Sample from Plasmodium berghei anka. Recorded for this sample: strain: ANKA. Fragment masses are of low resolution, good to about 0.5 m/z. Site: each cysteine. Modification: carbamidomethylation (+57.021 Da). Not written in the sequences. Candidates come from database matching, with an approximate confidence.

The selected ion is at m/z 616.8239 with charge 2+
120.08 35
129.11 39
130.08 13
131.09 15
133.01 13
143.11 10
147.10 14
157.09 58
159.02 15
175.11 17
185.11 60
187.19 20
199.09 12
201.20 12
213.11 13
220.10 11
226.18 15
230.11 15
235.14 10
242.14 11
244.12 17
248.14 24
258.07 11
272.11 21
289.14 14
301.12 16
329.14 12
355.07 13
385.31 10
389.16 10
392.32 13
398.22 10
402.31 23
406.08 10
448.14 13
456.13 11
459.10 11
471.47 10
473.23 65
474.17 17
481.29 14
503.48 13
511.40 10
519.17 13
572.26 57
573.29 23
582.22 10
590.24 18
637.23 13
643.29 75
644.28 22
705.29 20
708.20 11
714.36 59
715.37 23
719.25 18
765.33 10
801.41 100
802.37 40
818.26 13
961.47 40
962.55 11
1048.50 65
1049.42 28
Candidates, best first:
  LASCSAAVALNR, firm, 99%
Chemical formula: C50H89N17O17S; Precursor mass error: -0.9 ppm; Explained intensity: 61%; Cleavages seen: 10 of 11; Observed mass: 1231.633 Da
Peak identities:
a2 or y1-H2O	157.09
y1	175.11
b2	185.11
a3	244.12
b3	272.11
y2	289.14
y3	402.31
y4	473.23
y4 isotope	474.17
y9++	481.29
b5	519.17
y5	572.26
y5 isotope	573.29
b6	590.24
y6	643.29
y6 isotope	644.28
y7	714.36
y7 isotope	715.37
y8	801.41
y8 isotope	802.37
y9	961.47
y9 isotope	962.55
y10	1048.50
y10 isotope	1049.42